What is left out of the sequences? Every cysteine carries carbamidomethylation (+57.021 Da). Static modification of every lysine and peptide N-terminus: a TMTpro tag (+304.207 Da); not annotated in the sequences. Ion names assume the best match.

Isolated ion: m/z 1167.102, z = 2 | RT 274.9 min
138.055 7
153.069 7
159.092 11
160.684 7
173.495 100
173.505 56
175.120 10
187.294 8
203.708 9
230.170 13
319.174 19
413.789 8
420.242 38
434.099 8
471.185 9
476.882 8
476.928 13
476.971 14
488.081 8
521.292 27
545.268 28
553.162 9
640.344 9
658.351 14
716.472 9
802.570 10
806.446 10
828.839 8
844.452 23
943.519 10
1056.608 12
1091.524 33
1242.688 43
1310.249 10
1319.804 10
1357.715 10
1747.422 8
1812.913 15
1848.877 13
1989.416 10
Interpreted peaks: {"1242.688": "y11", "420.242": "b1", "1091.524": "b7", "545.268": "y5", "521.292": "b2", "844.452": "y8", "319.174": "y3", "1812.913": "y16", "658.351": "y6", "1056.608": "y10", "159.092": "immonium W", "1357.715": "y12", "943.519": "y9", "175.120": "y1", "640.344": "y6-H2O"}
Likeliest peptide: DTPTQEDWLVSVLPEGSR
Estimated probability: 0.99
Modifications: only the fixed ones; Molecular formula: C96[13C]7H162N24[15N]2O35; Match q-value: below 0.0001; Protein match: Xaa-Pro aminopeptidase 1 (Xpnpep1, Q6P1B1); Location: 99-116; Measured neutral mass: 2332.189 Da; Residues whose order the peaks leave open: P3-E6, S11-V12, P14-E15, G16-S17

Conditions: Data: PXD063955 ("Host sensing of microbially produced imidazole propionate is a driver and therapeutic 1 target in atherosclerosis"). Origin (species): Mus musculus. Protease: trypsin. MS2 spectra: HCD, acquired on Orbitrap Fusion.